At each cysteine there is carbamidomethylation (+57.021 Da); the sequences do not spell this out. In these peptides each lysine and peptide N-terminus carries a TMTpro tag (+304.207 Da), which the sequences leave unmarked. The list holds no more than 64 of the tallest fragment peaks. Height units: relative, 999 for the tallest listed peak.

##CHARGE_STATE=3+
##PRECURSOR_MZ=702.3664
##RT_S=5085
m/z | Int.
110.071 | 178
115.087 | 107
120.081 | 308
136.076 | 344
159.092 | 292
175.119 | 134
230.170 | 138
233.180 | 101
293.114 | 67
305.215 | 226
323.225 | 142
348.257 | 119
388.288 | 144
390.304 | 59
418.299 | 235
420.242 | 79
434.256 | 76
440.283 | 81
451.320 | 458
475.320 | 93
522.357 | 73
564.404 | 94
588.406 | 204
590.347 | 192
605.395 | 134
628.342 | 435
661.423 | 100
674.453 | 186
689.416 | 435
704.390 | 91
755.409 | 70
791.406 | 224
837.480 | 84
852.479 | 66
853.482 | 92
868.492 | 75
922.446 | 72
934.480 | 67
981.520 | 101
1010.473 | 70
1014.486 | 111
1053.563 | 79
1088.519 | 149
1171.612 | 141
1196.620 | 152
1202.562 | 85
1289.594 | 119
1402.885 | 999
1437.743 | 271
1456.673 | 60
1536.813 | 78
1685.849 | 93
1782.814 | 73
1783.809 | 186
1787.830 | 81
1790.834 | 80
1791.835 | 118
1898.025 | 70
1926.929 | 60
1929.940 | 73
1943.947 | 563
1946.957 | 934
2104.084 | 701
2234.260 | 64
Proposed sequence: none found
Neutral mass: 2104.077 Da

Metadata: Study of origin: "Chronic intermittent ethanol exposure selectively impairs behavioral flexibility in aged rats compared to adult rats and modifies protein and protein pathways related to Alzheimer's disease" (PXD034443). Source organism: Rattus norvegicus. Conditions of this sample: material: hippocampus; time: aged (70 weeks old at start); tmt mix: ethanol gavage and water gavage rats; fraction: 4. Protein cleavage by trypsin. The data come from Q Exactive HF.